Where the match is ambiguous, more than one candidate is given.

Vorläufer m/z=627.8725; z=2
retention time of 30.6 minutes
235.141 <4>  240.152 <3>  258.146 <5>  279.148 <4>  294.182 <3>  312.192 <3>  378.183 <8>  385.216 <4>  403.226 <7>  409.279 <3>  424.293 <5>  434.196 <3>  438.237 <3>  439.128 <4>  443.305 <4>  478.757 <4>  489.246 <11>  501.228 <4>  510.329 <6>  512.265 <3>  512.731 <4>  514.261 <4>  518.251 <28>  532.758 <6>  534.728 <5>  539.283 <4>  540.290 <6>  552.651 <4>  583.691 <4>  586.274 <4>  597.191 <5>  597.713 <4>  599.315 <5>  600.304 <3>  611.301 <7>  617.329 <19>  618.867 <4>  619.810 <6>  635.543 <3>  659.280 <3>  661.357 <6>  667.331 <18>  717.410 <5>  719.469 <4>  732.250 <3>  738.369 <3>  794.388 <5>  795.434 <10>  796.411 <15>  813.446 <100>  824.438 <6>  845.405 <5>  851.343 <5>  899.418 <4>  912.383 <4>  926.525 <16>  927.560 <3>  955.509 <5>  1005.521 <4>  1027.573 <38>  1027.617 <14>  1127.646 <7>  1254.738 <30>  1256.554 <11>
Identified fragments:
* 258.146 = y2-NH3
* 312.192 = b3-NH3
* 385.216 = y3-H2O
* 403.226 = y3
* 409.279 = int LPVV
* 424.293 = b4-H2O
* 501.228 = y4-NH3
* 518.251 = y4
* 539.283 = int PVVDQ
* 599.315 = y5-H2O
* 600.304 = y5-NH3
* 617.329 = y5
* 618.867 = prec-H2O++
* 719.469 = b7-H2O
* 795.434 = y7-H2O
* 796.411 = y7-NH3
* 813.446 = y7
* 926.525 = y8
* 1027.573 = y9
* 1254.738 = prec
Peptide candidates: {"KVTLPVVDQQK": "confident"}
Modifications: none | Calculated mass: 1253.7343 Da | Precursor error: -3.1 ppm | Intensity explained: 57% | Bond coverage: 6 of 10

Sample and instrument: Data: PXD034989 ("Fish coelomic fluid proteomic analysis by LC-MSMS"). The sample was digested using trypsin. Spectra were acquired on timsTOF Pro.